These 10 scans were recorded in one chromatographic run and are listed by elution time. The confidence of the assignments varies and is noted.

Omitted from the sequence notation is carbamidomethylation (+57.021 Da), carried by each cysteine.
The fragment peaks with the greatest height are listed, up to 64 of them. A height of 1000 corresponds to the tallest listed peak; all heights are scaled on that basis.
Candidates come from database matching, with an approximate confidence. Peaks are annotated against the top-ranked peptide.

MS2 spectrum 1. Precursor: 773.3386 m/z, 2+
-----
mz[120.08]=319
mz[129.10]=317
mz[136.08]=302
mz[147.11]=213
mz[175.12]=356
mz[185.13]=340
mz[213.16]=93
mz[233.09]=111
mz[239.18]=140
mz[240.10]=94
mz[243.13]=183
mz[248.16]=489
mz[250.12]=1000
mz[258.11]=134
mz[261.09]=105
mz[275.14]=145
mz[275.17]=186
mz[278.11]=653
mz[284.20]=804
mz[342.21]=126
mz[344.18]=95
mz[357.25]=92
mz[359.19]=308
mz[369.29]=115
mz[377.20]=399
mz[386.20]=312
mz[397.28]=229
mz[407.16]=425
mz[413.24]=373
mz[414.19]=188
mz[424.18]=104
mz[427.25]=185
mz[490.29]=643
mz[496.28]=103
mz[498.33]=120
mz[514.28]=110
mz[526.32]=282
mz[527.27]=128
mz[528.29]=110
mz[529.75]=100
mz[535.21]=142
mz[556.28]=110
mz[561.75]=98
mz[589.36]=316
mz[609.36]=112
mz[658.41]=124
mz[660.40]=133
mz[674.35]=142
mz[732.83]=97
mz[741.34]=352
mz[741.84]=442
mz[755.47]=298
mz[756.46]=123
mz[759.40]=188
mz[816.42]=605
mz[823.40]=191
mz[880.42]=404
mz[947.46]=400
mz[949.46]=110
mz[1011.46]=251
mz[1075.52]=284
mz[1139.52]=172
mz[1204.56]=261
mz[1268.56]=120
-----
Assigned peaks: immonium Y 136.08; y1 175.12; a2 250.12; b2-NH3 261.09; b2 278.11; b3 407.16; b4 535.21; y9-NH3++ 561.75; precursor-CH4SO++ 741.34; precursor-CH4SO++ 13C 741.84; y6-CH4SO 759.40; y7-CH4SO 816.42; y6 823.40; y7 880.42; y8-CH4SO 947.46; y8 1011.46; y9-CH4SO 1075.52; y9 1139.52; y10-CH4SO 1204.56; y10 1268.56
Proposed sequence: NYEQMGPMM[+15.9949]MK[+14.0157]R
Certainty: less likely
Other possibilities: NYEQMGPM[+15.9949]MMK[+14.0157]R [less likely]; NYEQMGPMMM[+15.9949]K[+14.0157]R [less likely]
Localization is not certain.
Precursor neutral mass: 1544.663 Da

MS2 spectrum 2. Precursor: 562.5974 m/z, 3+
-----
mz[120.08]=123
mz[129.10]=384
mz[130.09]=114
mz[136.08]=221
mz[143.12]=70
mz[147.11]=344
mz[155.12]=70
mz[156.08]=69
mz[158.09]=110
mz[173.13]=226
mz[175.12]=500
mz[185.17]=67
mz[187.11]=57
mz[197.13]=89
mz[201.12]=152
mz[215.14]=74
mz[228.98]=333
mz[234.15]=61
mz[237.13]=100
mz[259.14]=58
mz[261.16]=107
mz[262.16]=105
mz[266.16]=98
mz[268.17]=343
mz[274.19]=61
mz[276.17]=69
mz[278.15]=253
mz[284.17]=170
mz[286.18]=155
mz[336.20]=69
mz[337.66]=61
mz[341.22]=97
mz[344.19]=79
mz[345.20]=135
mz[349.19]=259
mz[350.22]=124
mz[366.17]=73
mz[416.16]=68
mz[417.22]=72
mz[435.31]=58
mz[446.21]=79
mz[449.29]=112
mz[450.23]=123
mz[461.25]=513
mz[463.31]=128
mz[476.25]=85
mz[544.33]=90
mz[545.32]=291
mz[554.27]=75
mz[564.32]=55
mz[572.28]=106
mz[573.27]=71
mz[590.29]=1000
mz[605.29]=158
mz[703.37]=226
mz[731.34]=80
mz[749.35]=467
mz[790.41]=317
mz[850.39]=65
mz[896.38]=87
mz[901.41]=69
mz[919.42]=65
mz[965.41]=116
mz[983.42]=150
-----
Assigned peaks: immonium F 120.08; y1-NH3 158.09; int(SL-CO) 173.13; y1 175.12; int(SL) 201.12; y2-NH3 259.14; y2 276.17; b6-H2O++ 337.66; b7-H2O++ 366.17; y4 461.25; b4 476.25; y5-H2O 572.28; y5 590.29; b5 605.29; y6 703.37; b7-H2O 731.34; b7 749.35; y7 790.41; b8 896.38; b9-CH4SO 919.42; b9-H2O 965.41; b9 983.42
Proposed sequence: KGE[+14.0157]FESGM[+15.9949]SLEGQTR
Certainty: about even
Other possibilities: K[+14.0157]GEFESGM[+15.9949]SLEGQTR [less likely]; KGEFE[+14.0157]SGM[+15.9949]SLEGQTR [less likely]
Localization is not certain.
Precursor neutral mass: 1684.770 Da

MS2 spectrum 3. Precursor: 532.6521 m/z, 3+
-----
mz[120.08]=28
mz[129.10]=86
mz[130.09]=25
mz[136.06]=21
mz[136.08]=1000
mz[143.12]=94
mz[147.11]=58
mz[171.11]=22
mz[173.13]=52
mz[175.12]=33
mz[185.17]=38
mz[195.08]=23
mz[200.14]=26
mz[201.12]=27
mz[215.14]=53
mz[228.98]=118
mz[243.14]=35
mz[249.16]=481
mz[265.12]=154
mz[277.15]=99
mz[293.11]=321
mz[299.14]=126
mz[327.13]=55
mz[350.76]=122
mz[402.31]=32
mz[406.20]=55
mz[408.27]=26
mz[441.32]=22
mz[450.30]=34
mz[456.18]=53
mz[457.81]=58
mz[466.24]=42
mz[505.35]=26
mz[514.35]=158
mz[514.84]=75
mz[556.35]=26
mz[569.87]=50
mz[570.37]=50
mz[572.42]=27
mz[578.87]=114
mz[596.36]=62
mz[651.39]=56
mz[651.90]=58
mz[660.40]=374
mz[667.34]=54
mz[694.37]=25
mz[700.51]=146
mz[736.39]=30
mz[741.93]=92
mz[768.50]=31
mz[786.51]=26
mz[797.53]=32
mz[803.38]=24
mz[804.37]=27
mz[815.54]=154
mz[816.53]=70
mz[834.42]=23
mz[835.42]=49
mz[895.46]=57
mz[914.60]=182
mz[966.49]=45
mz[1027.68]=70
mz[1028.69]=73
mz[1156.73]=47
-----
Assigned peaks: y1-H2O 129.10; y1-NH3 130.09; immonium Y 136.08; y1 147.11; int(EI-CO) 215.14; int(EI) 243.14; a2 249.16; int(YE-CO) 265.12; b2 277.15; int(YE) 293.11; int(YY-CO) 299.14; int(YY) 327.13; y6++ 350.76; y3 402.31; int(YEI) 406.20; y7++ 408.27; int(GKIK[+14.0157]) 441.32; int(YYE) 456.18; y8++ 457.81; y9-H2O++ 505.35; y9++ 514.35; y10-H2O++ 569.87; y10-H2O++ 13C 570.37; y10++ 578.87; y11-H2O++ 651.39; y11-NH3++ 651.90; y11++ 660.40; y6 700.51; y12++ 741.93; y7-H2O 797.53; y7 815.54; y8 914.60; y9 1027.68; y9 13C 1028.69; y10 1156.73
Proposed sequence: LYYEIVDGKIK[+14.0157]LK
Certainty: more likely than not
Other possibilities: LYYEIVDGK[+14.0157]IKLK [less likely]
Localization is not certain.
Precursor neutral mass: 1594.934 Da

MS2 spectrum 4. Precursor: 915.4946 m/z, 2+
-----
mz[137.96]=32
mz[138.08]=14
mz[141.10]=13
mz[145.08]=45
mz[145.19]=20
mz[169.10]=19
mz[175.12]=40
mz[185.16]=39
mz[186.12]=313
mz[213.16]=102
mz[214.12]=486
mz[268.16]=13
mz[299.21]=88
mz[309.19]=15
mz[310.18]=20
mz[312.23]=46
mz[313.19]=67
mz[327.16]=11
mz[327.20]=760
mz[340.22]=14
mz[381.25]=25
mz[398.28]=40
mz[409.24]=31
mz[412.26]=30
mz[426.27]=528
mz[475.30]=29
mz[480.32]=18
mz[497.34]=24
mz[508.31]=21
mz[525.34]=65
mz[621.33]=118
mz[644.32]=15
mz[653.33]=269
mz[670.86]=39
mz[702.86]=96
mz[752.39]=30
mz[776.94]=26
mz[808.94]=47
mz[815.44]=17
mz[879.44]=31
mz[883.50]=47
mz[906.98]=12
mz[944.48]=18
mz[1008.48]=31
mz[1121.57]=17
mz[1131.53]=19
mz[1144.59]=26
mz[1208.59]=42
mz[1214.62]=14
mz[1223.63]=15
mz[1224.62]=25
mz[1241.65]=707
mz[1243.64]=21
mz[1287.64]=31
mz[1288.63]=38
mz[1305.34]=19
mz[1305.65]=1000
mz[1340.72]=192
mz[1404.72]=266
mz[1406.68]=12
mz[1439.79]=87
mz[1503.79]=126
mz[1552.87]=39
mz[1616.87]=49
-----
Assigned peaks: y1 175.12; int(VL-CO) 185.16; a2 186.12; int(VL) 213.16; b2 214.12; a3 299.21; b3-H2O 309.19; b3-NH3 310.18; int(VLV) 312.23; b3 327.20; a4 398.28; b4-NH3 409.24; b4 426.27; y4 475.30; a5 497.34; b5-NH3 508.31; b5 525.34; y11-CH4SO++ 621.33; y11-H2O++ 644.32; y11++ 653.33; y12-CH4SO++ 670.86; y12++ 702.86; y13++ 752.39; y14-CH4SO++ 776.94; y14++ 808.94; y7-CH4SO 815.44; y7 879.44; precursor-CH4SO++ 883.50; precursor-NH3++ 906.98; y8-CH4SO 944.48; y8 1008.48; y9 1121.57; y10-CH4SO 1144.59; y10 1208.59; y11-CH4SO 1241.65; y11-H2O 1287.64; y11-NH3 1288.63; y11 1305.65; y12-CH4SO 1340.72; y12 1404.72; y13-CH4SO 1439.79; y13 1503.79; y14-CH4SO 1552.87; y14 1616.87
Proposed sequence: NVLVVPSLEQM[+15.9949]ESAK[+14.0157]R
Certainty: highly likely
Molecular formula: C78H136N22O26S
Backbone bonds with an ion: 10 of 15
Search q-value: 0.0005
Precursor neutral mass: 1828.975 Da

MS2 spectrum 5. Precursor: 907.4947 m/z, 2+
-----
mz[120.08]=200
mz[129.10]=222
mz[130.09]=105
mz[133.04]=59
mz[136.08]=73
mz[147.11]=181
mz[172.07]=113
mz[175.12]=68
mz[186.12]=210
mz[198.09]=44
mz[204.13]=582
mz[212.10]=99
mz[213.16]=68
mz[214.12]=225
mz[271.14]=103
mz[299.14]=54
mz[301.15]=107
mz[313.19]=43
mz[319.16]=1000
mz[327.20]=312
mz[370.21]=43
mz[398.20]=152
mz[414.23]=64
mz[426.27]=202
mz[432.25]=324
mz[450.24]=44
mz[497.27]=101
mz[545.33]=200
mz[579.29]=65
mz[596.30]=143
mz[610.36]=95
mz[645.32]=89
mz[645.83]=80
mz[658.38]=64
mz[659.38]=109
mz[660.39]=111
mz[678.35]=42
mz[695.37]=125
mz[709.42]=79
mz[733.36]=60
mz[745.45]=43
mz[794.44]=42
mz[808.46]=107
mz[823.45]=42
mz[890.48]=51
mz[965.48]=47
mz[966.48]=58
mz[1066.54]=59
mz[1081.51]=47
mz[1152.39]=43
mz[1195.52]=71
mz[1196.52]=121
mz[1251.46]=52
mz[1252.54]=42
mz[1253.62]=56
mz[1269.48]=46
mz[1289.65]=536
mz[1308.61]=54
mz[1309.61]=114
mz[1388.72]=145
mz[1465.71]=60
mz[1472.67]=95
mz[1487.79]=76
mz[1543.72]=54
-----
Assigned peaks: y1 175.12; a2 186.12; b2 214.12; b3 327.20; b4 426.27; b7 709.42; y11 1289.65; y12 1388.72; y13 1487.79
Proposed sequence: NVLVVPSLEQMESAK[+14.0157]R
Certainty: less likely
Other possibilities: NVLVVPSLE[+14.0157]QMESAKR [less likely]; NVLVVPSLEQME[+14.0157]SAKR [less likely]
Localization is not certain.
Precursor neutral mass: 1812.975 Da

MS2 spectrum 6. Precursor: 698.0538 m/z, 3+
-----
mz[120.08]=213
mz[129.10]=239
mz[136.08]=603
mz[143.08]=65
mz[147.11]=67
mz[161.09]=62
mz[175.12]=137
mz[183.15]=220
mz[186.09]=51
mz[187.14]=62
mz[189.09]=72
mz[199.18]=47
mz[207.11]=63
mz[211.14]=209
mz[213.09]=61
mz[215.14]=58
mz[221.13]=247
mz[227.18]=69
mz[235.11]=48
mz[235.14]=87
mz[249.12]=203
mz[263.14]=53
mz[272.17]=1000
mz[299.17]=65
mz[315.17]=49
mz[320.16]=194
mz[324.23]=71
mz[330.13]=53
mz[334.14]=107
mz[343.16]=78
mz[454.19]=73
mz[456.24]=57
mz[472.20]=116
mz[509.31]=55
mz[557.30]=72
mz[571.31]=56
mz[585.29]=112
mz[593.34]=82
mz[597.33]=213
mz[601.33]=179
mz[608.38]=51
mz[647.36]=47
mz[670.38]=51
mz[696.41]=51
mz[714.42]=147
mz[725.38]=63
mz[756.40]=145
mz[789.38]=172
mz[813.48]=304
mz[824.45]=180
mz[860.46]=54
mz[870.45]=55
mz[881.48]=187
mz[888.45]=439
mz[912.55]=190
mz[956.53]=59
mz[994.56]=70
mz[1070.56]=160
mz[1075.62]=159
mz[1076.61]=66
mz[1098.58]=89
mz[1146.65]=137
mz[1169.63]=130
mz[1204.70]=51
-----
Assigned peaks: y1 175.12; y2 272.17; y5++ 299.17; int(PLL) 324.23; int(PLLGQ) 509.31; y5 597.33; int(PLLGQV) 608.38; y6 696.41; b7-CH4SO 725.38; b7 789.38; y7 824.45; b8-H2O 870.45; y8 881.48; b8 888.45; y9 994.56; b10 1098.58; y11 1204.70
Proposed sequence: KM[+15.9949]AE[+14.0157]ELGVPLLGQVPLDPR
Certainty: about even
Other possibilities: KM[+15.9949]AEE[+14.0157]LGVPLLGQVPLDPR [about even]; K[+14.0157]M[+15.9949]AEELGVPLLGQVPLDPR [less likely]
Localization is not certain.
Precursor neutral mass: 2091.140 Da

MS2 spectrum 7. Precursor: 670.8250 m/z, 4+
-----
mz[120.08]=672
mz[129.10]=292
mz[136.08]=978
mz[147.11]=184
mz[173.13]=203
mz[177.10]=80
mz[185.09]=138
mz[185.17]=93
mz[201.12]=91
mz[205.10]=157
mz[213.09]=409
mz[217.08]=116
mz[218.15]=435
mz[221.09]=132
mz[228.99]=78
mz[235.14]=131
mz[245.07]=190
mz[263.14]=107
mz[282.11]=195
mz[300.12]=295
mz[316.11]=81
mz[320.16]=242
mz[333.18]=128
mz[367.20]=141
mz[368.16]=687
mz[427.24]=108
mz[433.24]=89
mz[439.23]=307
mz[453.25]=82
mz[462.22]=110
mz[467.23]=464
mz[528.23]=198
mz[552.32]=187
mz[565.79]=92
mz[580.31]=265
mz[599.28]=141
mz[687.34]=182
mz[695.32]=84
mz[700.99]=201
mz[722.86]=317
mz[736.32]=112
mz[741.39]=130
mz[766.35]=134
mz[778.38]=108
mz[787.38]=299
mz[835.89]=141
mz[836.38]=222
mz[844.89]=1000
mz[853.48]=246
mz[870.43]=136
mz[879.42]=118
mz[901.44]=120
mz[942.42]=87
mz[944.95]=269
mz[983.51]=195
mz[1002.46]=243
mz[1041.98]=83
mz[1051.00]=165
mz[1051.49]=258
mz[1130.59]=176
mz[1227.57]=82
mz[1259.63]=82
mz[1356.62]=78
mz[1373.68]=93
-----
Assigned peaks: -
Proposed sequence: unassigned
Precursor neutral mass: 2679.271 Da

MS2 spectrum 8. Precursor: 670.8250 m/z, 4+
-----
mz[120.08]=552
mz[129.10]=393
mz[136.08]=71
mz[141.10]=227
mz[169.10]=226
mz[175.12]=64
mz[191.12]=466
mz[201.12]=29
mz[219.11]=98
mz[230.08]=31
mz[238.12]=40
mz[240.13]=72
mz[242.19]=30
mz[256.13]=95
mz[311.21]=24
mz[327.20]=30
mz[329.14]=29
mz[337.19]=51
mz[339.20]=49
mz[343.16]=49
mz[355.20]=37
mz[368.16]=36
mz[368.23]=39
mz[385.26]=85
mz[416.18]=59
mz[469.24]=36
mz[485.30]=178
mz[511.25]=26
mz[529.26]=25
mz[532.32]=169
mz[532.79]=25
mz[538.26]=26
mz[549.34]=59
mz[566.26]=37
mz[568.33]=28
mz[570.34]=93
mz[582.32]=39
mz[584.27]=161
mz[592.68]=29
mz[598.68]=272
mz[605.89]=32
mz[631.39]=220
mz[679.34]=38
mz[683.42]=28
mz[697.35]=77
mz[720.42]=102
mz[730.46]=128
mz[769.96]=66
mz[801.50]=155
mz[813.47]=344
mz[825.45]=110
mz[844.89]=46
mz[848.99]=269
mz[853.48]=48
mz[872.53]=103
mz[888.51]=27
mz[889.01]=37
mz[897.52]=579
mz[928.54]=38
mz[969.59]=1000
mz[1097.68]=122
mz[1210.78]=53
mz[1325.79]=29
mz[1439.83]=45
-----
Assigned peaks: -
Proposed sequence: not identified
Precursor neutral mass: 2679.271 Da

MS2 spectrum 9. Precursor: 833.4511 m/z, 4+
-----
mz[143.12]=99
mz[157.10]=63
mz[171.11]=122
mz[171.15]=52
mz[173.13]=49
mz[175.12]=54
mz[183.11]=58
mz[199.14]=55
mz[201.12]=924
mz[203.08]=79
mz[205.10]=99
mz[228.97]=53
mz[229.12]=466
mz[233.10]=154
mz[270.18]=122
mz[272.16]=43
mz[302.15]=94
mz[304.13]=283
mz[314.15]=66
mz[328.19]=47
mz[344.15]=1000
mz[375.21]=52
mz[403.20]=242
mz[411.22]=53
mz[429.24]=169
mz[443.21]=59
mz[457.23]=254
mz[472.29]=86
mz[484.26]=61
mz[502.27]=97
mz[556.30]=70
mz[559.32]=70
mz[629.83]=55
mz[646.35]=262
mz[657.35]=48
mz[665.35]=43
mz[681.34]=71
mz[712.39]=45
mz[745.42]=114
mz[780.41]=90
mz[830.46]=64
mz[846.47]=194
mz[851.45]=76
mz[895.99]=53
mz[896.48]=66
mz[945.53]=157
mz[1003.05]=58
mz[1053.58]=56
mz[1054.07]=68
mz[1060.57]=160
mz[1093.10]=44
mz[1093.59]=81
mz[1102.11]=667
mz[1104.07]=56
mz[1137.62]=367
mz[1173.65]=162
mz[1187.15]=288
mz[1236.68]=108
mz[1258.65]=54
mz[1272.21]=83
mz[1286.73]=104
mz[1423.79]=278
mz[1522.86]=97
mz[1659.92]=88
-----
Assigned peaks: int(AV-CO) 143.12; int(AV) 171.11; a2 201.12; int(TM-CO) 205.10; b2 229.12; int(TM) 233.10; int(MAV) 302.15; int(DIV) 328.19; b3 344.15; a4 429.24; b4 457.23; y4 472.29; b5 556.30; y5 559.32; y6 646.35; b6 657.35; y13++ 712.39; y7 745.42; y15++ 830.46; y8 846.47; y16++ 895.99; y16++ 13C 896.48; y9 945.53; y18++ 1003.05; y19++ 1053.58; y10 1060.57; y20-H2O++ 1093.10; y20-NH3++ 1093.59; y20++ 1102.11; y21++ 1137.62; y11 1173.65; y22++ 1187.15; y23++ 1236.68; y24++ 1272.21; y12 1286.73; y13 1423.79; y14 1522.86; y15 1659.92
Proposed sequence: DLDIVTMAVVAPTTLMHVHLLDVTVSSPVT[+27.9949]K
Certainty: about even
Other possibilities: DLDIVTMAVVAPTTLMHVHLLDVTVSS[+27.9949]PVTK [less likely]
Localization is not certain.
Precursor neutral mass: 3329.775 Da

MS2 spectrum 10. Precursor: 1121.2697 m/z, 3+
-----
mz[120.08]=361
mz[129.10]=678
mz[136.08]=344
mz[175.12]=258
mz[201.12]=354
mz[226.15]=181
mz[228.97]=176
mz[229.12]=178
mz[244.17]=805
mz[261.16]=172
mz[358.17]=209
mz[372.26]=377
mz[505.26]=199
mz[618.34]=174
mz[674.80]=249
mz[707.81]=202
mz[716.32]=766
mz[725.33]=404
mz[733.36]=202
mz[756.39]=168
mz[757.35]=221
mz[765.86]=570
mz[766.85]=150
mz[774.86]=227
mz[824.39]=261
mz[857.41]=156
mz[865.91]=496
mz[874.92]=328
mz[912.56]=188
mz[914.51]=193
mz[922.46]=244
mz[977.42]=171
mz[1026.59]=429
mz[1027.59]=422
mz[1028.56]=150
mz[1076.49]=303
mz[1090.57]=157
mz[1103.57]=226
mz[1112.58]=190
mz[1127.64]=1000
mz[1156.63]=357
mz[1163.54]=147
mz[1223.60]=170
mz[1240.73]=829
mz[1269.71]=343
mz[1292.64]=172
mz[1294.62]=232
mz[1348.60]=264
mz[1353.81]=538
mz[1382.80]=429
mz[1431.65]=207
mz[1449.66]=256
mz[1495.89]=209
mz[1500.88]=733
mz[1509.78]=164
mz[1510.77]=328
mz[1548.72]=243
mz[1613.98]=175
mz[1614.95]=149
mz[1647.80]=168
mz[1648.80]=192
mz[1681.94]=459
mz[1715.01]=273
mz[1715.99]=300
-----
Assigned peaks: immonium F 120.08; y1-H2O 129.10; int(TV) 201.12; y2-H2O 226.15; int(LD) 229.12; y2 244.17; int(FL) 261.16; b3 358.17; y3 372.26; b12++ 674.80; b6-NH3 716.32; b13++ 725.33; b6 733.36; b14-H2O++ 765.86; b14++ 774.86; b15++ 824.39; b16-H2O++ 865.91; b16++ 874.92; y8 912.56; b17-H2O++ 922.46; y9 1026.59; y10 1127.64; y11 1240.73; b12 1348.60; y12 1353.81; b13-H2O 1431.65; b13 1449.66; y13 1500.88; b14 1548.72; y14 1613.98; b15 1647.80; b15 13C 1648.80; y15 1715.01
Proposed sequence: KNN[+0.9840]FLDENVSDATVVTLFLLTNANELLKPK
Certainty: about even
Other possibilities: KN[+0.9840]NFLDENVSDATVVTLFLLTNANELLKPK [less likely]
Localization is not certain.
Precursor neutral mass: 3360.787 Da

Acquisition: The sample: organism: Metallosphaera javensis; material: whole cells; treatment: none (host monoculture). Digested with trypsin. The mass spectrometer used was Orbitrap Exploris 480, with HCD as the fragmentation method.